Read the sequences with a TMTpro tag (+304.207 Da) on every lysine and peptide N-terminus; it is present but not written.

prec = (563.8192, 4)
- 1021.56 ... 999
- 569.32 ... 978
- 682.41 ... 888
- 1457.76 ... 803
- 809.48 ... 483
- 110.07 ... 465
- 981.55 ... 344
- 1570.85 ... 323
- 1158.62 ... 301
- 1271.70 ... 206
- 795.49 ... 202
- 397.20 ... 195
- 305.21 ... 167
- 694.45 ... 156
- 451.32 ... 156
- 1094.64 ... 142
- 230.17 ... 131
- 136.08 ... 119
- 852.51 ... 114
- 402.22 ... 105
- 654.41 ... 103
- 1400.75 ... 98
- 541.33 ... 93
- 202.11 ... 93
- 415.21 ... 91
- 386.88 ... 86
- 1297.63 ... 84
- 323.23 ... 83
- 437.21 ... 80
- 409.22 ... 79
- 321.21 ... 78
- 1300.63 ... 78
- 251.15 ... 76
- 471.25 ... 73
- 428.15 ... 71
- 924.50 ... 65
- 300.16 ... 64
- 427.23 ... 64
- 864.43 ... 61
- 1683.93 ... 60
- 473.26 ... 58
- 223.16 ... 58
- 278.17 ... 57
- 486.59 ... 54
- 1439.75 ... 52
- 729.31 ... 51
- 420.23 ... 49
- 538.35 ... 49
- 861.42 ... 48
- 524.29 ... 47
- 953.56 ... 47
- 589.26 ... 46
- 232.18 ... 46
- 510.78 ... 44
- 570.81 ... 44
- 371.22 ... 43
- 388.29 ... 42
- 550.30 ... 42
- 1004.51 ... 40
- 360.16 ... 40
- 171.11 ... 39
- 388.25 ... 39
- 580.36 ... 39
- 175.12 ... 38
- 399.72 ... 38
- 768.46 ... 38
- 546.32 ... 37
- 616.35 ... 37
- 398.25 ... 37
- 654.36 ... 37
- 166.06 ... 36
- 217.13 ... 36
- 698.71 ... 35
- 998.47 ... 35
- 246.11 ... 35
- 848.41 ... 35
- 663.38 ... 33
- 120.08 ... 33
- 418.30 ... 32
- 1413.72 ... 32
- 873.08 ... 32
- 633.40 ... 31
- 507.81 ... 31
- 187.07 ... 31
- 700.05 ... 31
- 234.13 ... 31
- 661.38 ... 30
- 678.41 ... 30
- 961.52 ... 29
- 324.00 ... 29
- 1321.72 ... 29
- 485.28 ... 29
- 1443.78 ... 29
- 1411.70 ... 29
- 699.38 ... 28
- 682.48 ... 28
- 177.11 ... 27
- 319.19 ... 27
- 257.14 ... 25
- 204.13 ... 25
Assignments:
451.32 → y1
538.35 → y2
694.45 → y3
809.48 → y4
924.50 → y5
1021.56 → y6
1158.62 → y7
386.88 → y7+++
1271.70 → y8
1400.75 → y9
1457.76 → y10
486.59 → y10+++
1570.85 → y11
524.29 → y11+++
1683.93 → y12
569.32 → b2
682.41 → b3
795.49 → b4
852.51 → b5
981.55 → b6
1094.64 → b7
616.35 → b8++
1443.78 → b10
570.81 → y7-H2O++
1439.75 → y10-H2O
541.33 → a2
654.41 → a3
953.56 → a6
171.11 → internal IG
187.07 → internal GE
223.16 → internal LH-CO
251.15 → internal LH
300.16 → internal IGE
437.21 → internal GELH
110.07 → immonium H
136.08 → immonium Y
305.21 → tag ion
Suggested sequence: TYIIGELHPDDRSK
Confidence: confident
Chemical formula: C88[13C]14H164N22[15N]4O30
Matched intensity: 72%
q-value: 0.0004
Protein match: Cytochrome b5 (Cyb5a, P56395)
Species: Mus musculus

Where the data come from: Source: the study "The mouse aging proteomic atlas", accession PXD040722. The sample is from Mus musculus. Sample details: strain: C57BL/6J; genotype: wild type; mixed in run: ages 6, 15, 24 and 30 months. The protease used was trypsin. The peptides were measured on Orbitrap Fusion Lumos.